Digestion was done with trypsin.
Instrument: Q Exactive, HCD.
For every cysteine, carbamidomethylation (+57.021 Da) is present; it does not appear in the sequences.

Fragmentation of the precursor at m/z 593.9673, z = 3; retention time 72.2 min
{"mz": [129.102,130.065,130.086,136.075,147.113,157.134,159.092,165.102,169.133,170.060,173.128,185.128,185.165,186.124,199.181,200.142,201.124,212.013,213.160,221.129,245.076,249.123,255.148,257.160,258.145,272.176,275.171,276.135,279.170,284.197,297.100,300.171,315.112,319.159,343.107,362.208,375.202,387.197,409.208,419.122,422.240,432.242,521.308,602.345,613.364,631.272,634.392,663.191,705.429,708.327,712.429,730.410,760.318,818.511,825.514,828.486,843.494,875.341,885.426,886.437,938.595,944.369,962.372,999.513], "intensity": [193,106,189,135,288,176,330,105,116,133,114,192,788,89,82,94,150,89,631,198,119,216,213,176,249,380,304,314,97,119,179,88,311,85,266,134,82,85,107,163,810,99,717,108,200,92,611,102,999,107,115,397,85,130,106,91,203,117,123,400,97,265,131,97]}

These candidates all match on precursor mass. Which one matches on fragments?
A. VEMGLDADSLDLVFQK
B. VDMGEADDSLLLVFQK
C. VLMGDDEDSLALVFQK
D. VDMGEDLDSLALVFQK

C, peptide VLMGDDEDSLALVFQK. Matching b and y ions: 5 for A, 5 for B, 12 for C and 10 for D.

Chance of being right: 0.99
Assigned peaks: 129.102 -> y1-H2O, 130.086 -> y1-NH3, 147.113 -> y1, 157.134 -> internal LA-CO, 173.128 -> internal SL-CO, 185.128 -> internal LA, 185.165 -> a2, 201.124 -> internal SL, 213.160 -> b2, 245.076 -> internal DE, 257.160 -> y2-H2O, 258.145 -> y2-NH3, 275.171 -> y2, 276.135 -> internal FQ, 284.197 -> internal ALV, 375.202 -> internal VFQ, 419.122 -> internal MGDD, 422.240 -> y3, 521.308 -> y4, 631.272 -> b6, 634.392 -> y5, 705.429 -> y6, 760.318 -> b7, 818.511 -> y7, 875.341 -> b8, 944.369 -> b9-H2O, 962.372 -> b9